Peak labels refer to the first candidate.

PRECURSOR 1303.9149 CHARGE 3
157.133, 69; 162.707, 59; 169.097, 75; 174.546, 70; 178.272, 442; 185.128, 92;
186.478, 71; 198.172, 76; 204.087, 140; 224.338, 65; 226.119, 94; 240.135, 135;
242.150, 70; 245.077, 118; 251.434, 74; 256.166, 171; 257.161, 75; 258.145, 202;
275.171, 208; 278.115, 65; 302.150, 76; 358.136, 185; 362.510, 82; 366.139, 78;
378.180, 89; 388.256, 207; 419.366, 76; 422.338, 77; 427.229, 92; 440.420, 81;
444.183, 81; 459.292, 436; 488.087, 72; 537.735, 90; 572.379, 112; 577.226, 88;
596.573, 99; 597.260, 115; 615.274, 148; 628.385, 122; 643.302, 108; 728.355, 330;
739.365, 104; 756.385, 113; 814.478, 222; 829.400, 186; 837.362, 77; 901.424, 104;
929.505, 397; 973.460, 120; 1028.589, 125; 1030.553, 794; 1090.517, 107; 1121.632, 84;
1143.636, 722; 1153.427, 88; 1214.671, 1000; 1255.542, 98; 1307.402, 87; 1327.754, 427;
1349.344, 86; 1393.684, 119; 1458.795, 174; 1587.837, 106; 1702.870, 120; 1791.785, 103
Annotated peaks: 157.133 (int(LA-CO)) | 185.128 (int(LA)) | 242.150 (int(QI)) | 245.077 (int(DE)) | 257.161 (y2-H2O) | 258.145 (y2-NH3) | 275.171 (y2) | 358.136 (b3) | 388.256 (y3) | 427.229 (int(NQIA)) | 459.292 (y4) | 572.379 (y5) | 597.260 (b5-H2O) | 615.274 (b5) | 728.355 (b6) | 814.478 (y7) | 829.400 (b7) | 929.505 (y8) | 1030.553 (y9) | 1090.517 (b9) | 1143.636 (y10) | 1153.427 (b19-NH3^2+) | 1214.671 (y11) | 1327.754 (y12) | 1458.795 (y13) | 1587.837 (y14) | 1702.870 (y15)
Proposed sequence: NNEKEITNFS[Phospho]DDEMQGFQDEMLALTDNQIAIQK, probability 98%
Elemental formula: C161H254N43O64PS2
Calculated monoisotopic mass: 3908.7122 Da
Precursor mass error: +2.7 ppm
Intensity explained: 63%
Cleavages seen: 18 of 32

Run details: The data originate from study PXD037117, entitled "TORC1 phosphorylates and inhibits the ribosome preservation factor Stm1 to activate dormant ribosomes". The study's record names Saccharomyces cerevisiae and Homo sapiens. Sample details: extract: phosphopeptides (Fe(III)-IMAC enrichment). Data acquired on Orbitrap Fusion Lumos.